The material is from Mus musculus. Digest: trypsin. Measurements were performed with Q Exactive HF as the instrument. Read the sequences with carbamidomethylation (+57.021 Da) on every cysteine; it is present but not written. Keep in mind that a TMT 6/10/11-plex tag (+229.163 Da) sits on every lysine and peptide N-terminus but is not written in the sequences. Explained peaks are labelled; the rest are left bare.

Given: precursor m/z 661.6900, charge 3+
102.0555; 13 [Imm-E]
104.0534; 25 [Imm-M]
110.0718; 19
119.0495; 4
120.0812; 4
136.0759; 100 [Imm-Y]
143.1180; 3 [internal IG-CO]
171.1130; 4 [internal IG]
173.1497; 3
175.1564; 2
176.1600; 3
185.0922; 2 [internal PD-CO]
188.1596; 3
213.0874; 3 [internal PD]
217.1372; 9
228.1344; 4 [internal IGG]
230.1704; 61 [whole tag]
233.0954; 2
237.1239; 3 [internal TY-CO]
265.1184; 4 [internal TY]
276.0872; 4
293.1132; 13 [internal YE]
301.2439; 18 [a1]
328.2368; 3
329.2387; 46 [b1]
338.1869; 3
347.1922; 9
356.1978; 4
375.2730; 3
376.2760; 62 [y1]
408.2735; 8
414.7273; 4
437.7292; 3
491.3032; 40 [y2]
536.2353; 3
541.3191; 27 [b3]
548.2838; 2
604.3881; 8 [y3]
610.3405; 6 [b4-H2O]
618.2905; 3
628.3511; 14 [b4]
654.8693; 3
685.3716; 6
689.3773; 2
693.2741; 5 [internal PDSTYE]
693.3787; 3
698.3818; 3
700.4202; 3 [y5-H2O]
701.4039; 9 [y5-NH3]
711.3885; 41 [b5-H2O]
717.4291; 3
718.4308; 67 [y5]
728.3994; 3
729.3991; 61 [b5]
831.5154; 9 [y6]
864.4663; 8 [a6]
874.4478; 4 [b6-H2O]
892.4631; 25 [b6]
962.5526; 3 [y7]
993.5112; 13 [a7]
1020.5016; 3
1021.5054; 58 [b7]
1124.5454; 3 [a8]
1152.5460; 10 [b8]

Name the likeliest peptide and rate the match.
VPDSTYEMIGGLDK
How sure: very strong

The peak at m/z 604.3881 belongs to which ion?
At m/z 604.3881 the ion is y3, which denotes the last 3 residues (LDK), charge 1+.

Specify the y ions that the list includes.
y1, y2, y3, y5, y6 and y7.

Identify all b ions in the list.
b1, b3, b4, b5, b6, b7 and b8.

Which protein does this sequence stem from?
26S proteasome regulatory subunit 8 (Psmc5, P62196), residues 143 to 156.